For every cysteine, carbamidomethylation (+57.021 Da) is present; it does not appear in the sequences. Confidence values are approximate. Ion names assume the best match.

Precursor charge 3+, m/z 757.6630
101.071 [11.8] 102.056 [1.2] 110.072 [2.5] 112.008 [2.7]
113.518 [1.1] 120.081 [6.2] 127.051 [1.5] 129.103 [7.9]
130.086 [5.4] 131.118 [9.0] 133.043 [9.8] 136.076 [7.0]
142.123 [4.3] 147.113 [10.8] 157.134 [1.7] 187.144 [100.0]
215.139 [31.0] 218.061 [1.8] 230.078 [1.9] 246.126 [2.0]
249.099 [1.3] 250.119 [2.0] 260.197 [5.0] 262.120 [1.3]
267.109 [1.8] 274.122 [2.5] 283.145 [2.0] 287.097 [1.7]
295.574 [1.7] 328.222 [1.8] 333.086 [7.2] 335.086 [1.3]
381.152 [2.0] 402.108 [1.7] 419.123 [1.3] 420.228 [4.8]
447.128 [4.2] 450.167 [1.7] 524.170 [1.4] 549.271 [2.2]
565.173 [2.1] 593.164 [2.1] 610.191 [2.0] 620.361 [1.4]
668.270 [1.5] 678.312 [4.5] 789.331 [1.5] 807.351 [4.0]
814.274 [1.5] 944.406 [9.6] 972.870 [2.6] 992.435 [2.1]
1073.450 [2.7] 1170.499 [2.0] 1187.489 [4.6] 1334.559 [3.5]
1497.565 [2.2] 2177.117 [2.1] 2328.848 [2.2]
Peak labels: a2 at 187.14; b2 at 215.14; y1 at 147.11; Imm-C(cam) at 133.04; y7 at 944.41; y1-H2O at 129.10; int CGD at 333.09; Imm-Y at 136.08; Imm-F at 120.08; y1-NH3 at 130.09; y2 at 260.20; y3 at 420.23; y9 at 1187.49; y5 at 678.31; int CGDN at 447.13; y6 at 807.35; y10 at 1334.56; y8 at 1073.45; Imm-H at 110.07; int IC at 274.12; y4 at 549.27; int IC-CO at 246.13; int NEH at 381.15; int DN at 230.08; b3 at 328.22; int EH at 267.11; int CG at 218.06; int GDN at 287.10; y6-H2O at 789.33; int EH-H2O at 249.10; int EEC at 419.12; int FN at 262.12; Imm-E at 102.06
Proposed sequence: TIICGDNYFNEHEEECIK, 0.99
Modifications: only the fixed ones | Calculated monoisotopic mass: 2269.9620 Da | Bonds covered: 12 of 17 | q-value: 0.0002 | From protein: Glycine reductase complex selenoprotein GrdB2 (TPE_2133, S5ZPS2) | Observed mass: 2269.967 Da | Residues whose order the peaks leave open: T1-I2, C4-Y8

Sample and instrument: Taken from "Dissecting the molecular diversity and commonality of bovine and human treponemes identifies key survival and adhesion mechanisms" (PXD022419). Recorded for this sample: organism: Treponema pedis; material: cell pellet. Peptides were generated by digestion with trypsin. Run on Q Exactive.